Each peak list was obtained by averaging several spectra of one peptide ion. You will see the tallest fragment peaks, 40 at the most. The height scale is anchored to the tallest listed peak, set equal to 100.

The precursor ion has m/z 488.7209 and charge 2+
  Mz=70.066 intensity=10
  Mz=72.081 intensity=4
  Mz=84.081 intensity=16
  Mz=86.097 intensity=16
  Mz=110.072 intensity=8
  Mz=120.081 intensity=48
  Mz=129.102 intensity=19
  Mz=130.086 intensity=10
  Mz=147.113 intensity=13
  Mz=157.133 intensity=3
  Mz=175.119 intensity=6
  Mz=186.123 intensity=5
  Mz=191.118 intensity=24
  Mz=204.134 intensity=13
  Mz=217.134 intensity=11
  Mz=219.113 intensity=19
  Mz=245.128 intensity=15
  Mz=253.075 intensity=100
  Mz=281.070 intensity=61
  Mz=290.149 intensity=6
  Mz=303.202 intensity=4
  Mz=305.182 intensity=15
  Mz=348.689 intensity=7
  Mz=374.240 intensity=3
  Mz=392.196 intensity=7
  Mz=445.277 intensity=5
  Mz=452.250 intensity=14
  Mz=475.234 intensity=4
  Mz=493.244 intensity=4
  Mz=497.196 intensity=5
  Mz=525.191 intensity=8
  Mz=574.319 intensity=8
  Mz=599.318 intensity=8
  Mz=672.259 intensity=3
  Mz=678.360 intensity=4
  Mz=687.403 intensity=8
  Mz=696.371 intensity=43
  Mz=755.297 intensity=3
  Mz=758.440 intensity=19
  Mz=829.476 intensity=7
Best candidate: C(+39.99)HPFFTGK
Certainty: near certain
Modified residues: cyclised carbamidomethylation on C1
Monoisotopic mass: 975.4273 Da
Bonds covered: 6 of 7
From protein: Large ribosomal subunit protein bL31 (rpmE, P0A7M9)
Protein positions: 40-47
Assignments: 70.066 = P immonium, 84.081 = K-NH3 immonium, 110.072 = H immonium, 120.081 = F immonium, 129.102 = y1-H2O, 130.086 = y1-NH3, 147.113 = y1, 186.123 = y2-H2O, 204.134 = y2, 217.134 = internal PF-CO, 245.128 = internal PF, 253.075 = a2, 281.070 = b2, 305.182 = y3, 348.689 = y6²⁺, 392.196 = internal PFF, 452.250 = y4, 493.244 = internal PFFT, 497.196 = a4, 525.191 = b4, 599.318 = y5, 672.259 = b5, 678.360 = y6-H2O, 696.371 = y6, 755.297 = b6-H2O

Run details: The origin of the sample is Escherichia coli. Fragmentation | HCD.